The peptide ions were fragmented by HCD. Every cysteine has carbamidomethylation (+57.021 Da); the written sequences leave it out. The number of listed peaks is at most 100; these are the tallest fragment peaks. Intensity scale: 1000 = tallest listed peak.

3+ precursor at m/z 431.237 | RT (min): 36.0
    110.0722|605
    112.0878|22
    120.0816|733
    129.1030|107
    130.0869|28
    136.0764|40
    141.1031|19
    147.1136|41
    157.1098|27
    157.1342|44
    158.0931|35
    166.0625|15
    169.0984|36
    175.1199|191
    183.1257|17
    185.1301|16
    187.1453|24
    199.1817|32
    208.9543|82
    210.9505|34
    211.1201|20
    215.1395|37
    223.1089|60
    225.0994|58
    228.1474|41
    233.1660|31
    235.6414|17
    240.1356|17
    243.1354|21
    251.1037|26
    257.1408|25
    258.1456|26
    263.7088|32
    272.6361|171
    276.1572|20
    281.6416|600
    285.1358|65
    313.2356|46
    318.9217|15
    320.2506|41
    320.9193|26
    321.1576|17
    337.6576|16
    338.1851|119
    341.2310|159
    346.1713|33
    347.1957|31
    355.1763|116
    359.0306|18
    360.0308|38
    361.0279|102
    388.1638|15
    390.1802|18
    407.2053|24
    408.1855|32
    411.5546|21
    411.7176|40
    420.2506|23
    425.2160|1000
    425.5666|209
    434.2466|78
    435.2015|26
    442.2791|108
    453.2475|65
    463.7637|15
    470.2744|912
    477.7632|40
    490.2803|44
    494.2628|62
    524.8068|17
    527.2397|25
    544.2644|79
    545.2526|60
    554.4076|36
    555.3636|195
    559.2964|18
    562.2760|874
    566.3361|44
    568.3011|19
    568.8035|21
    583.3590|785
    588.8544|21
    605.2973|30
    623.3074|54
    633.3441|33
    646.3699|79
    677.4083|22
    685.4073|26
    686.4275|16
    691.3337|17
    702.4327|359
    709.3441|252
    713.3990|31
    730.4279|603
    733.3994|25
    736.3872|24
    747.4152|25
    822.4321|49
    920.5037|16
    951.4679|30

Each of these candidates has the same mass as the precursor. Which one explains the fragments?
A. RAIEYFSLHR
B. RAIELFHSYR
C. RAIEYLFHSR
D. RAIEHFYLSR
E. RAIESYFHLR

B

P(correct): 99%
Identified fragments:
  110.0722 imm(H)
  112.0878 imm(R-17)
  120.0816 imm(F)
  136.0764 imm(Y)
  157.1098 y1-18
  157.1342 int AI-28
  158.0931 y1-17
  175.1199 y1
  185.1301 int AI
  211.1201 b2-17
  215.1395 int IE-28
  223.1089 int SY-28
  225.0994 int HS
  228.1474 b2
  235.6414 b4^2
  243.1354 int IE
  251.1037 int SY
  257.1408 int FH-28
  272.6361 y4-18^2
  281.6416 y4^2
  285.1358 int FH
  313.2356 a3
  321.1576 y2-17
  338.1851 y2
  341.2310 b3
  346.1713 y5-18^2
  355.1763 y5^2
  388.1638 int HSY
  407.2053 y3-18
  408.1855 y3-17
  411.7176 y6^2
  425.2160 y3
  434.2466 b7^2
  442.2791 a4
  453.2475 b4-17
  470.2744 b4
  477.7632 b8^2
  544.2644 y4-18
  545.2526 y4-17
  555.3636 a5
  559.2964 b9^2
  562.2760 y4
  566.3361 b5-17
  568.3011 y9^2
  568.8035 y9^2 13C
  583.3590 b5
  691.3337 y5-18
  702.4327 a6
  709.3441 y5
  713.3990 b6-17
  730.4279 b6
  822.4321 y6
  951.4679 y7